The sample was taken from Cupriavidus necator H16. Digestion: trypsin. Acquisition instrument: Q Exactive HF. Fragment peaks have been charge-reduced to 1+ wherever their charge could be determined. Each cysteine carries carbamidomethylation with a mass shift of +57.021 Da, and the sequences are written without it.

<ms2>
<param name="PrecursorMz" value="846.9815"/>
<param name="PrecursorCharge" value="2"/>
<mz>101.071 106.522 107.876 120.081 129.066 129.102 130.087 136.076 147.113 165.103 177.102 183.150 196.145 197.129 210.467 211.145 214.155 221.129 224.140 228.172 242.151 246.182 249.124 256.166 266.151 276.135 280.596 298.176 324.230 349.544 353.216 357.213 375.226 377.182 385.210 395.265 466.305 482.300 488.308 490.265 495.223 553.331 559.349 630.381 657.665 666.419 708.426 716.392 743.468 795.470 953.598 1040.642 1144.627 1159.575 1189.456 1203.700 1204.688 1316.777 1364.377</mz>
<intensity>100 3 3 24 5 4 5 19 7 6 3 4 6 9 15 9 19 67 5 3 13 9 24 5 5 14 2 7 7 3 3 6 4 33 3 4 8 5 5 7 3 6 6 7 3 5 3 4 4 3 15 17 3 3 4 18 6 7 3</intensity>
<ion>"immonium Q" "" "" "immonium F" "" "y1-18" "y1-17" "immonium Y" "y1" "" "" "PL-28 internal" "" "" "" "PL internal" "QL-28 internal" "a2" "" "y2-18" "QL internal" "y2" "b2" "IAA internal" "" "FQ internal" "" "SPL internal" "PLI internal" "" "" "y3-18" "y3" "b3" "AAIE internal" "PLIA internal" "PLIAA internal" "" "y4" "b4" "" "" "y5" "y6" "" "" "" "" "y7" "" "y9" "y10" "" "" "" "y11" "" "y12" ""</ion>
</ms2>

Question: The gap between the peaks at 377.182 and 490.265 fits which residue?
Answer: Difference 113.083, in line with leucine or isoleucine (L/I) (residue mass 113.084).

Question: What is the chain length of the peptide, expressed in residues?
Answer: 15 amino acid residues.

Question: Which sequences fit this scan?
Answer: TFQLYSPLIAAIEVK
Match confidence: 99%
Other possibilities: none

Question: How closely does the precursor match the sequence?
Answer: Taking 846.9822 as the calculated m/z, the error equals -0.8 ppm.

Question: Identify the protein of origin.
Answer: Large ribosomal subunit protein bL19 (rplS, Q0KD78), residues 77 to 91.

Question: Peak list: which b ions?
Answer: b2, b3 and b4.